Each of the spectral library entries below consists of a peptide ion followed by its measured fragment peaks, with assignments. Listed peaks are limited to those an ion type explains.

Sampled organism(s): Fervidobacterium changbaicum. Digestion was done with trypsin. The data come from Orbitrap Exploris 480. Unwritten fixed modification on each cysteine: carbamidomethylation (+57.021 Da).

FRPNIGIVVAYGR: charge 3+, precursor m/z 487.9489
120.081[100%] "imm F"
136.076[17%] "imm Y"
175.119[15%] "y(1)"
258.143[24%] "b(4)(2+)"
466.240[37%] "y(4)"
565.307[43%] "y(5)"
664.376[25%] "y(6)"
685.379[42%] "b(6)"
770.463[22%] "a(7)"
798.458[31%] "b(7)"
ID confidence: 99%

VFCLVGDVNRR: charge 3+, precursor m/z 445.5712
120.081[96%] "imm F"
133.043[12%] "imm C(cam)"
175.119[17%] "y(1)"
219.149[44%] "a(2)"
246.127[36%] "internal CL-CO"
247.147[7%] "b(2)"
272.669[24%] "y(4)(2+)"
274.122[15%] "internal CL"
308.105[11%] "internal FC"
330.182[5%] "y(5)(2+)"
358.691[8%] "y(6)(2+)"
373.190[5%] "internal CLV"
408.227[24%] "y(7)(2+)"
421.189[5%] "internal FCL"
464.769[45%] "y(8)(2+)"
536.272[9%] "y(9)-NH3(2+)"
544.330[9%] "y(4)"
544.784[100%] "y(9)(2+)"
618.318[48%] "y(10)(2+)"
699.354[21%] "y(6)-NH3"
716.376[7%] "y(6)"
798.422[16%] "y(7)-NH3"
815.449[5%] "y(7)"
ID confidence: 99%

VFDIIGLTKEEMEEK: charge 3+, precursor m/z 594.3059
120.081[100%] "imm F"
129.102[32%] "y(1)-H2O"
147.112[19%] "y(1)"
219.149[43%] "a(2)"
247.144[10%] "b(2)"
258.146[13%] "y(2)-H2O"
276.155[12%] "y(2)"
362.171[12%] "b(3)"
597.288[15%] "y(10)(2+)"
653.825[19%] "y(11)(2+)"
767.889[14%] "y(13)(2+)"
794.320[10%] "y(6)"
841.425[11%] "y(14)(2+)"
1023.461[22%] "y(8)"
1193.561[28%] "y(10)"
1306.646[11%] "y(11)"
ID confidence: 99%

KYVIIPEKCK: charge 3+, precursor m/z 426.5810
129.102[100%] "y(1)-H2O"
130.086[18%] "y(1)-NH3"
136.076[72%] "imm Y"
147.113[23%] "y(1)"
213.159[7%] "internal VI"
227.104[8%] "internal PE"
235.144[12%] "internal YV-CO"
263.140[13%] "internal YV"
275.139[7%] "b(2)-NH3"
289.132[6%] "y(2)-H2O"
307.144[19%] "y(2)"
331.170[25%] "y(5)(2+)"
374.209[12%] "b(3)-NH3"
376.222[8%] "internal YVI"
391.232[11%] "b(3)"
435.241[15%] "y(3)"
476.324[14%] "a(4)"
487.289[9%] "b(4)-NH3"
504.318[42%] "b(4)"
515.226[6%] "internal PEKC"
564.285[12%] "y(4)"
661.332[71%] "y(5)"
774.417[8%] "y(6)"
ID confidence: 99%

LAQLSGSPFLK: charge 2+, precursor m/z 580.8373
120.081[54%] "imm F"
129.102[69%] "y(1)-H2O"
130.086[18%] "y(1)-NH3"
147.113[56%] "y(1)"
157.133[52%] "a(2)"
185.128[43%] "b(2)"
200.103[31%] "internal AQ"
201.124[17%] "internal LS"
245.129[20%] "internal PF"
260.197[28%] "y(2)"
313.187[69%] "b(3)"
479.770[57%] "y(9)-H2O(2+)"
504.315[46%] "y(4)"
648.370[30%] "y(6)"
735.404[100%] "y(7)"
848.486[78%] "y(8)"
ID confidence: 99%